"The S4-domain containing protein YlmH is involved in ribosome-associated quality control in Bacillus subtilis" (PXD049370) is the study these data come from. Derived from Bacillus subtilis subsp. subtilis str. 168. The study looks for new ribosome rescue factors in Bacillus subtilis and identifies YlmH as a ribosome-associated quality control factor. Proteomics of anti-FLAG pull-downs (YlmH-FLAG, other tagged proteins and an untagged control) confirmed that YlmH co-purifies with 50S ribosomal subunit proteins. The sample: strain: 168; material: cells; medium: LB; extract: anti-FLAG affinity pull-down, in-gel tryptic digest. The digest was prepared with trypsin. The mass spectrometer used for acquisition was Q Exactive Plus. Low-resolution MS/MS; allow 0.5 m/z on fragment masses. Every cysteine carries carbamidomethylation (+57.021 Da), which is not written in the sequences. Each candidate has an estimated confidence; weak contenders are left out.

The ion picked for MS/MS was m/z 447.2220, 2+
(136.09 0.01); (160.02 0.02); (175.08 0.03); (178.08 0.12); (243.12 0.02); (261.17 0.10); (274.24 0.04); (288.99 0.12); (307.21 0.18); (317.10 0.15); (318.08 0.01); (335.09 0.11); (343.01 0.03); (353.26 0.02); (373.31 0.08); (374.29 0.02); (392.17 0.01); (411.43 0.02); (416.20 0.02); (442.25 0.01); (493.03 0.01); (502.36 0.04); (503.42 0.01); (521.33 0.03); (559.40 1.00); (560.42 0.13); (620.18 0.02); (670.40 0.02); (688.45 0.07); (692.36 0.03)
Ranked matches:
* [+42.0106]-YEGEVVR [more likely than not]
Neutral mass: 892.429 Da
Fragment assignments:
- 136.09: immonium Y
- 175.08: y1
- 178.08: a1
- 274.24: y2
- 307.21: a2
- 317.10: b2-H2O
- 335.09: b2
- 373.31: y3
- 502.36: y4
- 503.42: y4 M+1
- 521.33: b4
- 559.40: y5
- 560.42: y5 M+1
- 670.40: y6-H2O
- 688.45: y6